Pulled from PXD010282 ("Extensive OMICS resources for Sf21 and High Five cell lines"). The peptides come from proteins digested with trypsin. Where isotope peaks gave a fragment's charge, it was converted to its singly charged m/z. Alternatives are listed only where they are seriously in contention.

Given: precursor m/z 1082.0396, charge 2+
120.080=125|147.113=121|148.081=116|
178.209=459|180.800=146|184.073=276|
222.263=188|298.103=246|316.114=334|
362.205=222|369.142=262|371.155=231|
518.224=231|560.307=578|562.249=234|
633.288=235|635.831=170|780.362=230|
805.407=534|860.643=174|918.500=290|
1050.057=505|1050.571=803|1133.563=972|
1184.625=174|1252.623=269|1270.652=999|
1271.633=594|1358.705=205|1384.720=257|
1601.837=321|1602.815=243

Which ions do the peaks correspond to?
- y1 +K, 147.113
- y3 +SQ, 362.205
- y5 +PT, 560.307
- y8 +GTS, 805.407
- y9 +I, 918.500
- y11 +SQ, 1133.563
- y12 +H, 1270.652
- y12^2, 635.831
- y15 +AFI, 1601.837
- b3 +EAD, 316.114
- b5 +FV, 562.249
- b6 +A, 633.288
- b7 +F, 780.362
- y12-H2O, 1252.623
- b3-H2O, 298.103
- imm F, 120.080

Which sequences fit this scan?
EADFVAFIHSQIGTSPTSQK
Assignment confidence: confident

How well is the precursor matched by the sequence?
Compared with the calculated m/z (1082.0395), the error amounts to +0.1 ppm.